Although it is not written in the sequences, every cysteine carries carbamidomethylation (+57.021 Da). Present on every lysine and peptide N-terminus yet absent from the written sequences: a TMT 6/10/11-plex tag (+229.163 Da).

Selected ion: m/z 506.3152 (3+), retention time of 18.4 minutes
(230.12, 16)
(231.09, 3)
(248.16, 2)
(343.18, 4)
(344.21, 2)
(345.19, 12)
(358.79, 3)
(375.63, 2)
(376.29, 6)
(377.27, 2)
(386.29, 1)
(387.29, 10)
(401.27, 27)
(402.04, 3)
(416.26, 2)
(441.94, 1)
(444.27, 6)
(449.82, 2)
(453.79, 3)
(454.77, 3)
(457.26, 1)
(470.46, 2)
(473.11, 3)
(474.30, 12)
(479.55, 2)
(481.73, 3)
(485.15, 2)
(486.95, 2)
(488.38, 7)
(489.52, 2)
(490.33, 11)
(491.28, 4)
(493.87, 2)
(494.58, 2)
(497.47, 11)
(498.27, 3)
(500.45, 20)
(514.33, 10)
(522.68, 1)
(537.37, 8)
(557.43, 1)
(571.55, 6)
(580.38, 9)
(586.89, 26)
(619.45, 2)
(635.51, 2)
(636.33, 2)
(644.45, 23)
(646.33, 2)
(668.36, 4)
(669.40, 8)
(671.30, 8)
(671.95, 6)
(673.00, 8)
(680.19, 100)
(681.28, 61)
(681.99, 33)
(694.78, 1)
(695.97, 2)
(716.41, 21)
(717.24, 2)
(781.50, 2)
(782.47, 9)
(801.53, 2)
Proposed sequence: DVKPENK (confident)
Modifications: only the fixed ones
Theoretical neutral mass: 1515.9229 Da
Precursor mass error: +0.6 ppm
Matched intensity: 29%
Protein match: Periphilin-1 (PPHLN1, Q8NEY8)
Taxon: Homo sapiens
Observed mass: 1515.924 Da
Residues whose order the peaks leave open: none
Fragment annotation:
m/z 345.19: b1
m/z 376.29: y1
m/z 377.27: y1 isotope
m/z 401.27: b3++
m/z 444.27: b2
m/z 449.82: b4++
m/z 490.33: y2
m/z 491.28: y2 isotope
m/z 500.45: precursor-H2O+++
m/z 514.33: b5++
m/z 537.37: y5++
m/z 571.55: b6++
m/z 586.89: y6++
m/z 716.41: y4
m/z 717.24: y4 isotope
m/z 801.53: b3

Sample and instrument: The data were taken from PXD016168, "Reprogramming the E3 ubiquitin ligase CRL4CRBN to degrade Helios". Sample organism: Homo sapiens. Recorded for this sample: run type: fraction series; strain: Jurkat; material: cells; health: T-cell acute lymphoblastic leukemia cell line; time: 4 hours; tmt channels: vehicle (DMSO) x3, ALV1 1 µM, ALV2 1 µM; fraction: 4. Digested with trypsin. The fragmentation method was CID, and the measurements were made on Orbitrap Fusion Lumos. Fragments were measured at unit resolution, so match them within 0.5 m/z.